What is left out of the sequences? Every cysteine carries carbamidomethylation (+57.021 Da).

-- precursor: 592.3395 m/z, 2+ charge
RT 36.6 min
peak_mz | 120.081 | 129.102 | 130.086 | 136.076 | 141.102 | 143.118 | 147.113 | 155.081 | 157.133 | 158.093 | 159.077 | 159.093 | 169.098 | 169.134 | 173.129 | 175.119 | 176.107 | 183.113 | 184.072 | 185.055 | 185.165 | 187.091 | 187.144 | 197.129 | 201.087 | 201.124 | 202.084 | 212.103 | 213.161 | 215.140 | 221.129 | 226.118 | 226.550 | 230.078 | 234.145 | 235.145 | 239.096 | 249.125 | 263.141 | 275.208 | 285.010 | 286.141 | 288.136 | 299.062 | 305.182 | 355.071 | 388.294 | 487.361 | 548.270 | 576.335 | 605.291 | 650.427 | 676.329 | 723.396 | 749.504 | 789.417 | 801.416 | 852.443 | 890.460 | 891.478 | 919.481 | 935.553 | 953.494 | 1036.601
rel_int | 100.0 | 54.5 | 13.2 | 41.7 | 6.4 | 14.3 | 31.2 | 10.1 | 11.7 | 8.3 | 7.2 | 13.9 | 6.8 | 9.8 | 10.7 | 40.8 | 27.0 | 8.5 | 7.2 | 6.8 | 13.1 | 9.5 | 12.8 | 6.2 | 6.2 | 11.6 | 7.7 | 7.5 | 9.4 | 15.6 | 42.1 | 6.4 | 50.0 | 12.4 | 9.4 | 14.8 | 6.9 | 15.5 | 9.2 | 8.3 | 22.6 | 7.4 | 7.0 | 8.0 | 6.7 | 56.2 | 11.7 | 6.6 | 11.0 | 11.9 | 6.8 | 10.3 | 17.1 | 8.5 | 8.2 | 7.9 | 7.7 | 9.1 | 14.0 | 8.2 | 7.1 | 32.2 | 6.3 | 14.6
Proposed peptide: FTGEVYVLKK (firm, 99%)
Elemental formula: C57H90N12O15; Monoisotopic mass: 1182.6649 Da; Precursor mass error: -0.3 ppm; Explained intensity: 41%
Assigned peaks: immonium F at 120.08, y1-H2O at 129.10, y1-NH3 at 130.09, immonium Y at 136.08, y1 at 147.11, a2 at 221.13, b2 at 249.13, y2 at 275.21, int GEV at 286.14, b3-H2O at 288.14, y3 at 388.29, y4 at 487.36, y5 at 650.43, y6 at 749.50, b8-H2O at 891.48, y8 at 935.55, y9 at 1036.60

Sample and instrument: Recorded for this sample: material: tomb wall material. The peptides result from digestion with trypsin. The data come from Orbitrap Exploris 480.